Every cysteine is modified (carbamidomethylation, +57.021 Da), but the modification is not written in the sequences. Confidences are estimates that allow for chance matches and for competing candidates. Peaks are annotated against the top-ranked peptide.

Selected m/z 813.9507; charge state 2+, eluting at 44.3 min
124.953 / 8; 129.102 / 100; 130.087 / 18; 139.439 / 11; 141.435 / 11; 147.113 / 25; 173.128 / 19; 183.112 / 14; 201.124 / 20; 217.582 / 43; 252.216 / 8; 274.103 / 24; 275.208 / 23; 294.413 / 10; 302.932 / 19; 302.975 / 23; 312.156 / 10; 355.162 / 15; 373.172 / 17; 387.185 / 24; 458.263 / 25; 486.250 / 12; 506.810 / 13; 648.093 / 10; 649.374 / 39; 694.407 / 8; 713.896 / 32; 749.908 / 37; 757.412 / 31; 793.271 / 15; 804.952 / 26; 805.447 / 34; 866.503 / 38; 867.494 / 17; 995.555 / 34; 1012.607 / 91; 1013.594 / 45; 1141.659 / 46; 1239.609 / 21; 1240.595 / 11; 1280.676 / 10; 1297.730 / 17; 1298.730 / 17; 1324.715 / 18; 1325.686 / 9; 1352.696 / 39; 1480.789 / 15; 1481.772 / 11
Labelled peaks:
y1 +K 147.113
y2 +K 275.208
y8 1012.607
y8++ 506.810
y9 +E 1141.659
y11 +GV 1297.730
y11++ 649.374
y12++ +E 713.896
y13++ +S 757.412
b2 +LS 201.124
b4 +EG 387.185
b5 +V 486.250
b11 1239.609
b12 +L 1352.696
b13 +K 1480.789
y1-H2O 129.102
y1-NH3 130.087
b2-H2O 183.112
b3-H2O 312.156
a2 173.128
a5 458.263
prec-H2O++ 804.952
prec-NH3++ 805.447
internal SEG 274.103
internal SEGV 373.172
y11 isotope 1298.730
Leading candidate: LSEGVEPWRGQLKK
Reliability: high
Chemical formula: C73H119N21O21 | Monoisotopic mass: 1625.8889 Da | Precursor error: -1.3 ppm | Cleavages seen: 9 of 13 | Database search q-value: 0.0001 | Precursor neutral mass: 1625.887 Da | Residues whose order the peaks leave open: P7-Q11

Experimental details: Derived from Homo sapiens. Experimental condition: strain: HEK293; material: cells; extract: FLAG immunoprecipitation. Digestion: trypsin. Fragment spectra were generated by HCD and measured on Q Exactive HF.